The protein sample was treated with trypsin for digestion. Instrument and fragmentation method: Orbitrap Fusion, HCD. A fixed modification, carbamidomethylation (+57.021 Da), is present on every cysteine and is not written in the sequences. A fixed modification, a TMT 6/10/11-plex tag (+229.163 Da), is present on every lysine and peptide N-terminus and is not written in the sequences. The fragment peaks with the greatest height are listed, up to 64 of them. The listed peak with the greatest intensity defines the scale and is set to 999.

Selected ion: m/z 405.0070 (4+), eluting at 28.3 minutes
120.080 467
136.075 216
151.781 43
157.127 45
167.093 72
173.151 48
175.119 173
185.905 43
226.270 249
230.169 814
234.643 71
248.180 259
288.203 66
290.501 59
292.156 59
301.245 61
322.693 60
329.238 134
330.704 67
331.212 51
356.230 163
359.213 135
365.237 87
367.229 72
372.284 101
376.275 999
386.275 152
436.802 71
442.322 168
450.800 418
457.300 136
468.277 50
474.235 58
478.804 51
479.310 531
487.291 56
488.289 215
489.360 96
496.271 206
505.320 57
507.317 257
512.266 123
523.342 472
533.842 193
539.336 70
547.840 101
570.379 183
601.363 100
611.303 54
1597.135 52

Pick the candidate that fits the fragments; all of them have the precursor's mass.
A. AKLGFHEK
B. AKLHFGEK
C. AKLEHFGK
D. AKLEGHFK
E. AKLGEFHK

AKLEGHFK, choice D. Matches (b and y ions) = 3 for A, 3 for B, 4 for C, 8 for D and 4 for E.

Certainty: near certain, 98%
Fragment ions:
m/z 120.080: imm(F)
m/z 230.169: whole tag
m/z 330.704: y3++
m/z 359.213: y4++
m/z 376.275: y1+
m/z 386.275: b3++
m/z 450.800: b4++
m/z 479.310: b5++
m/z 523.342: y2+
m/z 547.840: b6++